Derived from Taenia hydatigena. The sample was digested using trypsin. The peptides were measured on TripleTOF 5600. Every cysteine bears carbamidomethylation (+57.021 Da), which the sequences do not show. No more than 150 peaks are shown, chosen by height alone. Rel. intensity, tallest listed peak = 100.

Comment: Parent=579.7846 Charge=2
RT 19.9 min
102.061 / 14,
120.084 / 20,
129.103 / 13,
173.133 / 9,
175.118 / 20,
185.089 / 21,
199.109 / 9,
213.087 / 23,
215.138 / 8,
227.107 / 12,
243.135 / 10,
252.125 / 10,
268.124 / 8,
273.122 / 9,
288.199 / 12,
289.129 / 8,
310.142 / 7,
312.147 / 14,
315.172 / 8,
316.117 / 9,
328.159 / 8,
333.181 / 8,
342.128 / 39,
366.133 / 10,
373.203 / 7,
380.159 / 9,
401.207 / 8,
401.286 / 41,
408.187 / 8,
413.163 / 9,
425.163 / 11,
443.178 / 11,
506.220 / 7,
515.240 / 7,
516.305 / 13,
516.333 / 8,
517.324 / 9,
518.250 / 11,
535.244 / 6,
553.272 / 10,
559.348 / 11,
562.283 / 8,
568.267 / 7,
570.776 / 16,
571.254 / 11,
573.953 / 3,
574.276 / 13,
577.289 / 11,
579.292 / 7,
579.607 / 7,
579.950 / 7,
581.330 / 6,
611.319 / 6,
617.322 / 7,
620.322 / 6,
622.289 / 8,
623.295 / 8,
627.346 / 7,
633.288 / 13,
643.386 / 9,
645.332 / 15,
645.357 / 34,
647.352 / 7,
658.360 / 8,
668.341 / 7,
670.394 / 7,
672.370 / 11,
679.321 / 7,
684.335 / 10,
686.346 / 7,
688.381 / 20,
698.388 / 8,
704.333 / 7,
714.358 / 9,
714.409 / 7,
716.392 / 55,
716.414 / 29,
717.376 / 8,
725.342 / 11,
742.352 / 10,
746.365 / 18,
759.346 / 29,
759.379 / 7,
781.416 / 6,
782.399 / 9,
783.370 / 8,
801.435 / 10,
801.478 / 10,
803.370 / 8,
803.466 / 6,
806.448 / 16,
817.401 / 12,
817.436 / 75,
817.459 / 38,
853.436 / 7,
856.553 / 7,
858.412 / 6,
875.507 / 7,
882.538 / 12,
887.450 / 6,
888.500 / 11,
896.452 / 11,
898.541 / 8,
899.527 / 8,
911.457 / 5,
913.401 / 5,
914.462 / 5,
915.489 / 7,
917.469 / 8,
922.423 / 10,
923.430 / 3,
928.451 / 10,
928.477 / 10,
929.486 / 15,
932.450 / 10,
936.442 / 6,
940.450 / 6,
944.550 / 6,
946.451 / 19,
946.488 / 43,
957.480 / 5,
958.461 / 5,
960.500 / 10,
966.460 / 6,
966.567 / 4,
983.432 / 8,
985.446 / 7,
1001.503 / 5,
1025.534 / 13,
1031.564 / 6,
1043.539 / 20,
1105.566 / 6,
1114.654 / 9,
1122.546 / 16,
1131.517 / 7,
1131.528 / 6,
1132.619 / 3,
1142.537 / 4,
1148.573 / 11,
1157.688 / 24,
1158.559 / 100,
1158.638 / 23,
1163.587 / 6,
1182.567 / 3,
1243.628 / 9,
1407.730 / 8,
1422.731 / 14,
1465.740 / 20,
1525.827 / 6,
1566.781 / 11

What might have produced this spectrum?
DPETAEDLLR, probability 0.99

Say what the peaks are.
175.118 y1, 288.199 y2, 401.286 y3, 516.305 y4, 645.357 y5, 716.392 y6, 817.436 y7, 946.488 y8, 1043.539 y9, 213.087 b2, 342.128 b3, 443.178 b4, 627.346 y5-H2O, 698.388 y6-H2O, 928.477 y8-H2O, 1025.534 y9-H2O, 425.163 b4-H2O, 185.089 a2, 570.776 parent-H2O(2+), 1158.559 parent

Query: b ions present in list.
b2, b3 and b4.

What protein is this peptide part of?
Clathrin heavy chain (TcWFU_008619, A0ABR4QIR2, Taenia crassiceps), residues 1534 to 1543; number of other genes with the same peptide: 1.

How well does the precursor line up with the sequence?
A theoretical m/z of 579.7855 puts the error at -1.5 ppm.

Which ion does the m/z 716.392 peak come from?
The peak at m/z 716.392 belongs to y6, i.e. the last 6 residues (AEDLLR), charge 1+.